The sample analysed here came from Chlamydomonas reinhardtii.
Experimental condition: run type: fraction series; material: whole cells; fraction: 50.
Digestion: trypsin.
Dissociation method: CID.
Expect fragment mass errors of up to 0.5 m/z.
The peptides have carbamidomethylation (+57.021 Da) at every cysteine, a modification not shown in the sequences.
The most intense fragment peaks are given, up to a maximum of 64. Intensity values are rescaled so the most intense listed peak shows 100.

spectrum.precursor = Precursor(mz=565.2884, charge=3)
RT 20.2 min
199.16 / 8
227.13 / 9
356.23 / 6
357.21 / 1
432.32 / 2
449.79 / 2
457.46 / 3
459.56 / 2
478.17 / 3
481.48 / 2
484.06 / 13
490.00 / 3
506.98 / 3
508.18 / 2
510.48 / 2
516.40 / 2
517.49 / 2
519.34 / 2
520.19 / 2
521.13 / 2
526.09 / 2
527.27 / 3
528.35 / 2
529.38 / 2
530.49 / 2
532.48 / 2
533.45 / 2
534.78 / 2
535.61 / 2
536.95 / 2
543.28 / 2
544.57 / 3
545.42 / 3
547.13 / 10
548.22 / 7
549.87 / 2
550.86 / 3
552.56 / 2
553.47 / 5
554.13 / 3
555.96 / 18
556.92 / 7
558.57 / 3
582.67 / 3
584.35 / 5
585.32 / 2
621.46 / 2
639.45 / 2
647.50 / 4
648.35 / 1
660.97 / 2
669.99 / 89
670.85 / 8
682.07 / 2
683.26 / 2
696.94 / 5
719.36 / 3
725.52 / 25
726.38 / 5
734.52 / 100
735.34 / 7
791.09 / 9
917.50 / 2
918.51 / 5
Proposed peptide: LLEPNDDTLNEHKR [good]
Modifications: none | Monoisotopic mass: 1692.8431 Da | Precursor error: +0.2 ppm | Bond coverage: 3 of 13 | Source protein: Branchpoint-bridging protein (CHLRE_09g386731v5, A0A2K3DCF2) | Position in protein: 374-387 | Organism: Chlamydomonas reinhardtii | Stretches of unproven order: P4-R14
Peak annotations: 669.99 [y11^2+], 734.52 [y12^2+], 791.09 [y13^2+], 227.13 [b2], 356.23 [b3], 725.52 [y12-H2O^2+], 484.06 [y12-H2O^3+], 199.16 [a2], 357.21 [b3 13C]